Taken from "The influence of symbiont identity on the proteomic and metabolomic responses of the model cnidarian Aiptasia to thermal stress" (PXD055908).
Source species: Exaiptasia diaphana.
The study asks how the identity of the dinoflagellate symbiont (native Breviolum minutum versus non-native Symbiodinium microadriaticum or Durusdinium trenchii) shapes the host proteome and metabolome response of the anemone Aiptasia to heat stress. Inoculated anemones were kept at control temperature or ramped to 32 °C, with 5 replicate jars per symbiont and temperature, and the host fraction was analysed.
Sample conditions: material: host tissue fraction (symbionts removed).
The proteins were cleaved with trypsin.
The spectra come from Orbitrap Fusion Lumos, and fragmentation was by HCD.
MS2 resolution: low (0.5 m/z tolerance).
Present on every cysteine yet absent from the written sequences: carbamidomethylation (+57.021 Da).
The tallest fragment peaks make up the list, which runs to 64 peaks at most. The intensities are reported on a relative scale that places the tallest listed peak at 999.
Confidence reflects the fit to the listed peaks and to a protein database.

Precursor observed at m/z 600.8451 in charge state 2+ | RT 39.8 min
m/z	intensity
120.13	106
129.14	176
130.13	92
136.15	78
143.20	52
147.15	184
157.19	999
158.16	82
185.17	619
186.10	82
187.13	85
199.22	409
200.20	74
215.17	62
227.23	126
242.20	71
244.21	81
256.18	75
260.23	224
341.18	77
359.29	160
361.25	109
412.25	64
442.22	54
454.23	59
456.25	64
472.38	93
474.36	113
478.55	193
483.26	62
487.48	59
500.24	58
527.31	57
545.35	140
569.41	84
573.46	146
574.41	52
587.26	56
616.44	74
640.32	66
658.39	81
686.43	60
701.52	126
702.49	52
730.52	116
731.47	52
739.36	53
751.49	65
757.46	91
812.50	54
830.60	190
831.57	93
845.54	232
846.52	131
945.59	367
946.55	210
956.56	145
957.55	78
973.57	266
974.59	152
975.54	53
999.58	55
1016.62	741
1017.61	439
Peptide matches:
* ALADEQTLVLK	0.99
Mods: none
Formula: C53H93N13O18
Monoisotopic mass: 1199.6762 Da
Precursor mass error: -0.4 ppm
Explained intensity: 56%
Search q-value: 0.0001
Measured neutral mass: 1199.676 Da
Order not fixed by the main ion series: A1-L2
Interpreted peaks: [(129.14, "y(1)-H2O"), (147.15, "y(1)"), (157.19, "a(2)"), (185.17, "b(2)"), (242.20, "y(2)-H2O"), (256.18, "b(3)"), (260.23, "y(2)"), (359.29, "y(3)"), (472.38, "y(4)"), (483.26, "b(5)-NH3"), (500.24, "b(5)"), (573.46, "y(5)"), (574.41, "y(5) M+1"), (701.52, "y(6)"), (702.49, "y(6) M+1"), (812.50, "y(7)-H2O"), (830.60, "y(7)"), (831.57, "y(7) M+1"), (945.59, "y(8)"), (946.55, "y(8) M+1"), (999.58, "y(9)-NH3"), (1016.62, "y(9)"), (1017.61, "y(9) M+1")]